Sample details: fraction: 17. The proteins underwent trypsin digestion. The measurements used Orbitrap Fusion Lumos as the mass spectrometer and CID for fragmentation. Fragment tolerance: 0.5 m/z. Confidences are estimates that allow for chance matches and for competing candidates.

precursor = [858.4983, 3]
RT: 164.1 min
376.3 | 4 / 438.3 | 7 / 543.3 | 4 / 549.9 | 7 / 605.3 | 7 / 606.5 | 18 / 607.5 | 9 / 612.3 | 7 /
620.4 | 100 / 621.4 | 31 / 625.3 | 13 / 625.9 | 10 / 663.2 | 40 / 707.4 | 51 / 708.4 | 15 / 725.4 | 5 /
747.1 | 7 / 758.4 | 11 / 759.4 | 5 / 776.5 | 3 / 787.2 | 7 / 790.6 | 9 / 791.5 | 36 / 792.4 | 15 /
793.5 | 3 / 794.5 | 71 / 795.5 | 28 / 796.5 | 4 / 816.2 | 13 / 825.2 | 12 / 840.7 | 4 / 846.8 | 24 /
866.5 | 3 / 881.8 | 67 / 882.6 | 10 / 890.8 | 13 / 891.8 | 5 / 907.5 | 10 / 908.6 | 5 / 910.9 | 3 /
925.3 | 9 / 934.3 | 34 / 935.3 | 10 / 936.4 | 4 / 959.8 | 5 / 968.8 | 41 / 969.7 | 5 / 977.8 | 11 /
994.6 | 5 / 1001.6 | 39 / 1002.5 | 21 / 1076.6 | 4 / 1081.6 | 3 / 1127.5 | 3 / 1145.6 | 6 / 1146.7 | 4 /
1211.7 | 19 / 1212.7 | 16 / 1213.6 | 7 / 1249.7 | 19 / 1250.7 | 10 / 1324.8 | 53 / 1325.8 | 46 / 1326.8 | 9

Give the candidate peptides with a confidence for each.
[TMT6plex]-DFLWPLPIIPASSISSPFK[TMT6plex], almost certain

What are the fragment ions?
{"376.3": "y1", "605.3": "b3", "606.5": "b8^2+", "620.4": "y3", "621.4": "y3 M+1", "625.3": "y10^2+", "663.2": "b9^2+", "707.4": "y4", "708.4": "y4 M+1", "747.1": "b11^2+", "776.5": "y5-H2O", "787.2": "y13^2+", "790.6": "b12^2+", "791.5": "b4", "792.4": "b4 M+1", "794.5": "y5", "795.5": "y5 M+1", "825.2": "b13-H2O^2+", "881.8": "b14-H2O^2+", "890.8": "b14^2+", "907.5": "y6", "908.6": "y6 M+1", "925.3": "b15-H2O^2+", "934.3": "b15^2+", "968.8": "b16-H2O^2+", "977.8": "b16^2+", "994.6": "y7", "1001.6": "b6", "1002.5": "b6 M+1", "1081.6": "y8", "1211.7": "b8", "1212.7": "b8 M+1", "1249.7": "y10", "1250.7": "y10 M+1", "1324.8": "b9", "1325.8": "b9 M+1"}

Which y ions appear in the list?
y1, y3, y4, y5, y6, y7, y8, y10 and y13.

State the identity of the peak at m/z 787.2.
You are looking at y13^2+ at m/z 787.2, which corresponds to the last 13 residues (PIIPASSISSPFK), charge 2+.